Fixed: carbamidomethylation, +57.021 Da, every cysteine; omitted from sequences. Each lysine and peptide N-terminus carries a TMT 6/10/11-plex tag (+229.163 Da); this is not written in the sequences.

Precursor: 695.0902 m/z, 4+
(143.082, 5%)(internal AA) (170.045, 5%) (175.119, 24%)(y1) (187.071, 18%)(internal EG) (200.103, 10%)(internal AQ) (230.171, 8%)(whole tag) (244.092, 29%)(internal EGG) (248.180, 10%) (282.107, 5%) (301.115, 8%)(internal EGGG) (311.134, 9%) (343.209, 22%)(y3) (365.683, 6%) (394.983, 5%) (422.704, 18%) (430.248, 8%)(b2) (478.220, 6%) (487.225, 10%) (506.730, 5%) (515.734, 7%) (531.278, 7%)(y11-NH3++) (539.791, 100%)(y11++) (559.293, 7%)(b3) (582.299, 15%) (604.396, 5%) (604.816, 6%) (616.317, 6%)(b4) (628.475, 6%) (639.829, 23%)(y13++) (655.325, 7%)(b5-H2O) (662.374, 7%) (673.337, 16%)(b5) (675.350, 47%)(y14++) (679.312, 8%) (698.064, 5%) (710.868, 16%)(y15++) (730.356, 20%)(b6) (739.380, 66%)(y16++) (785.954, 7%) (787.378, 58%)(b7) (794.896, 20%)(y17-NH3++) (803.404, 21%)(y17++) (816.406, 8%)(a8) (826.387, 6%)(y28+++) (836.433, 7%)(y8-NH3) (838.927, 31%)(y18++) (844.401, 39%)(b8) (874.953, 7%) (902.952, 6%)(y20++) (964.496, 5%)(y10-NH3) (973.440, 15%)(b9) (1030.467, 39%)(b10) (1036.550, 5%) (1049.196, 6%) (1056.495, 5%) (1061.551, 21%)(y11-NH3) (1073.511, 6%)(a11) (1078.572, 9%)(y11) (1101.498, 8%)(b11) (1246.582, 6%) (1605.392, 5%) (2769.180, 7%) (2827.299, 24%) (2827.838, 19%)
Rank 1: AEEGGGGGEGAAQGAAAEPGAGPAREPAR, very high
Mods: only the fixed ones
Elemental formula: C110[13C]4H182N37[15N]O43
Monoisotopic mass: 2776.3328 Da
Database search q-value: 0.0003
Observed mass: 2776.332 Da
Residues whose order the peaks leave open: A17-E18, P19-E26, P27-A28

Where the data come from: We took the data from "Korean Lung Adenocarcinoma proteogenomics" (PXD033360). Sample from Homo sapiens. Recorded for this sample: material: lung tissue; clinical group: never-smoker lung adenocarcinoma without EGFR or ALK alteration; extract: tryptic peptides, high-pH reversed-phase fraction, global proteome; fraction: 15. Digestion: trypsin. The mass spectrometer used was Q Exactive, with HCD as the fragmentation method.